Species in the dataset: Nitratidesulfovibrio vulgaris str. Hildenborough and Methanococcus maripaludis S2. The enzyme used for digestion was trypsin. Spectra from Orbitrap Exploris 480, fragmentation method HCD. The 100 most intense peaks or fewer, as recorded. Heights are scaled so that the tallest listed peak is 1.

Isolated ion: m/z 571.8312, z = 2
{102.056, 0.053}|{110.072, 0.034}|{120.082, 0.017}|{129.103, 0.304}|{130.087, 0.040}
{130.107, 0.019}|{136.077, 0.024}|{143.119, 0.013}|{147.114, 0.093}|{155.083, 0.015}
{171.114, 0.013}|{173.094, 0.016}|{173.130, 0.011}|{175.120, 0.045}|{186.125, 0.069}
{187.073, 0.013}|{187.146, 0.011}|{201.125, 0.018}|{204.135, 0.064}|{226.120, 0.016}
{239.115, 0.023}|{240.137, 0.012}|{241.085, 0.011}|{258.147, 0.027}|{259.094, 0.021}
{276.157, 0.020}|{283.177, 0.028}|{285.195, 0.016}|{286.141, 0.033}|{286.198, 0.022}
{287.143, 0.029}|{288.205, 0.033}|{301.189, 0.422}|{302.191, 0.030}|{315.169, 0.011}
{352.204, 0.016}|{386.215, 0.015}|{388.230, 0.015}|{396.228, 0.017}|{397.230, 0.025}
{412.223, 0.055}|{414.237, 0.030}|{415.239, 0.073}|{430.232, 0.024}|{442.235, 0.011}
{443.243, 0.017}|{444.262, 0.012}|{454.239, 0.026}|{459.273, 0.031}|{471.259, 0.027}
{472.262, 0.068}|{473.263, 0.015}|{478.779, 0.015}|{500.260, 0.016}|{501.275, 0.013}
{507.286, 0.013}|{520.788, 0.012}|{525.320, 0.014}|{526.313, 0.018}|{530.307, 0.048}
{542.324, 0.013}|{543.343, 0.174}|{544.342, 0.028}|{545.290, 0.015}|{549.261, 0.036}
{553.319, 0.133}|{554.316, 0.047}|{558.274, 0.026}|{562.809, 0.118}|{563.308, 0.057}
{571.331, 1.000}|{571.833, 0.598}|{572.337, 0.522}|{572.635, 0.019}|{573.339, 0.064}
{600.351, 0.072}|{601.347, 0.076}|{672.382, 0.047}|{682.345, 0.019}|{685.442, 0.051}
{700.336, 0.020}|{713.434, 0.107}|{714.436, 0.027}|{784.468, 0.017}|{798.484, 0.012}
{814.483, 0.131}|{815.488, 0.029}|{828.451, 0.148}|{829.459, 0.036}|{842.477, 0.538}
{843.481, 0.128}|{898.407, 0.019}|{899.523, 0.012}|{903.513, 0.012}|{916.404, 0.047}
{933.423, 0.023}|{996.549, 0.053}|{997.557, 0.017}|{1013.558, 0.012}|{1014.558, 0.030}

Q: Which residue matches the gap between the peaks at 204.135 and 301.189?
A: The gap amounts to 97.054; the matching residue is proline (P) at residue mass 97.053.

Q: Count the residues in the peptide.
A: Residue count: 11.

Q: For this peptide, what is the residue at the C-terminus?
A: That is lysine (K).

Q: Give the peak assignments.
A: 147.11 y1 +K, 204.14 y2 +G, 301.19 y3 +P, 430.23 y4 +E, 899.52 y9, 444.26 b4, 501.28 b5 +G, 600.35 b6 +V, 713.43 b7 +I, 842.48 b8 +E, 996.55 b10 +PG, 129.10 y1-H2O, 130.09 y1-NH3, 186.13 y2-H2O, 283.18 y3-H2O, 412.22 y4-H2O, 685.44 a7, 814.48 a8, 571.83 precursor²⁺, 240.14 int(LSG-H2O), 258.15 int(LSG), 102.06 imm. E, 130.11 y1-H2O 13C, 302.19 y3 13C, 572.34 precursor²⁺ 13C, 714.44 b7 13C, 815.49 a8 13C, 843.48 b8 13C, 997.56 b10 13C

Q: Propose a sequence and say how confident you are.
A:
* SRLSGVIEPGK, probability 99%
Apparently also in the isolation window: EALRDDTDKAAAAAAAR [z=3] - 175.12 y1, 388.23 y4, 459.27 y5, 530.31 y6, 601.35 y7, 672.38 y8, 916.40 b8